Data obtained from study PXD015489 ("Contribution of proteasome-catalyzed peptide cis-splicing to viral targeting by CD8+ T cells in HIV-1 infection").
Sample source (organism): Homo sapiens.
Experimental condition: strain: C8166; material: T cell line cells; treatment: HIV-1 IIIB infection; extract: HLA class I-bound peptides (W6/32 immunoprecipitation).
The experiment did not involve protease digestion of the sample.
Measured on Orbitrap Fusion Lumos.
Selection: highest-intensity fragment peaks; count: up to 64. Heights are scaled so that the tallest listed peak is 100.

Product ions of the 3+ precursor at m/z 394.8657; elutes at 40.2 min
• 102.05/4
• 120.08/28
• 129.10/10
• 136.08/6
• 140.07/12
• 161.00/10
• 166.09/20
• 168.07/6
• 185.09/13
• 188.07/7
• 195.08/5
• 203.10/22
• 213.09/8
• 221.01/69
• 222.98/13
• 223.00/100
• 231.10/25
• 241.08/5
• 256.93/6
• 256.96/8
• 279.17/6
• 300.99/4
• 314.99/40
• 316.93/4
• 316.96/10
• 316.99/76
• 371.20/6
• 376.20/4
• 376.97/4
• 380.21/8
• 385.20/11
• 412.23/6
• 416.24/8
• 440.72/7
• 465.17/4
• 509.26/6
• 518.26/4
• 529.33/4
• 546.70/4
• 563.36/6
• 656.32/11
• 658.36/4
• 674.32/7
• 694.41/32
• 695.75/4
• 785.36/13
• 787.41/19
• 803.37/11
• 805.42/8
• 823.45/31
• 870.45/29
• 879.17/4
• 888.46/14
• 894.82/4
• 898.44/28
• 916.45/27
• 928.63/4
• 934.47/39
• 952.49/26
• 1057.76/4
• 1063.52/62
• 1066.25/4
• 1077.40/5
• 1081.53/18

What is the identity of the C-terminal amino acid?
Phenylalanine, symbol F.

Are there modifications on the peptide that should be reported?
None to report.

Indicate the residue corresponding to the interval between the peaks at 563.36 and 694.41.
Subtraction gives 131.05, which matches the residue mass of methionine (M) (131.04).

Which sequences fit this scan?
1. TEEEMRKLF	firm

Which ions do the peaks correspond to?
102.05 imm E
120.08 imm F
166.09 y1
203.10 a2
213.09 b2-H2O
231.10 b2
279.17 y2
412.23 y6^2+
416.24 internal MRK
529.33 internal MRKL
563.36 y4
694.41 y5
823.45 y6
934.47 y7-H2O
952.49 y7
1063.52 y8-H2O
1081.53 y8

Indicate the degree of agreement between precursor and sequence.
Calculated m/z 394.8656 implies an error of +0.2 ppm.

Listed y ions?
y1, y2, y4, y5, y6, y7 and y8.

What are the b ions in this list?
b2.